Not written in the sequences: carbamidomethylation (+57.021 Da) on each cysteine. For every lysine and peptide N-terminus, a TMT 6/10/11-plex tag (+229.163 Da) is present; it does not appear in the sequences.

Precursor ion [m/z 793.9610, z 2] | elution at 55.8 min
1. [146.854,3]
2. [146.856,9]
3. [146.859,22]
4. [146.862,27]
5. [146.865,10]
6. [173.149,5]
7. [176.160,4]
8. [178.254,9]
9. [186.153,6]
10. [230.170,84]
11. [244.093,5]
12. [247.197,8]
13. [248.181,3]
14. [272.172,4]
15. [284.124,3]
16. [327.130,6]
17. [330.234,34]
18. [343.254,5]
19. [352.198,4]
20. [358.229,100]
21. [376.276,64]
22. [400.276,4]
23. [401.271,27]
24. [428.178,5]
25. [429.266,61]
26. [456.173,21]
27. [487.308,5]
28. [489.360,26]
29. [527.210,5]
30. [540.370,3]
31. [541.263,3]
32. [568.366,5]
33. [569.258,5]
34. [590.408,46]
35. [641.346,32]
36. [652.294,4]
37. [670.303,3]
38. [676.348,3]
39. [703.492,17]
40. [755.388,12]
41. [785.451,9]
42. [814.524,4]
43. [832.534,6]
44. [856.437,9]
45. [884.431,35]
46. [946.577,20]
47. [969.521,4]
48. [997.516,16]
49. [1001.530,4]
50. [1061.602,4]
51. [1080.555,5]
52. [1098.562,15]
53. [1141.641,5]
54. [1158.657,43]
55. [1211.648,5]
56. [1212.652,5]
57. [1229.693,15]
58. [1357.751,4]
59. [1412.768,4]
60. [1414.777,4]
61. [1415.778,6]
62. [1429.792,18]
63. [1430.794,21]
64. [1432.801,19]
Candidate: QAPDNEITIK (confidence 99%)
PTMs: only the fixed ones | Intensity explained: 76% | Backbone bonds with an ion: 9 of 9 | Neutral mass: 1585.907 Da | Residues whose order the peaks leave open: none
Ion assignments:
376.28 y1
489.36 y2
590.41 y3
703.49 y4
832.53 y5
946.58 y6
1061.60 y7
1158.66 y8
1229.69 y9
358.23 b1
429.27 b2
641.35 b4
755.39 b5
884.43 b6
997.52 b7
1098.56 b8
1211.65 b9
814.52 y5-18
1141.64 y8-17
1080.56 b8-18
330.23 a1
401.27 a2
856.44 a6
969.52 a7
785.45 parent-17(2+)
244.09 int NE
284.12 int APD
327.13 int PDN
456.17 int PDNE
569.26 int PDNEI
670.30 int PDNEIT
230.17 cleaved tag
1212.65 b9 iso1

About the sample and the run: The study's record names Homo sapiens and Bos taurus. Sample conditions: strain: HEK293T; material: cultured cells; extract: tryptic peptides, high-pH reversed-phase fraction; fraction: 8. The sample was digested using trypsin. Instrument: Orbitrap Fusion Lumos (fragmentation by HCD).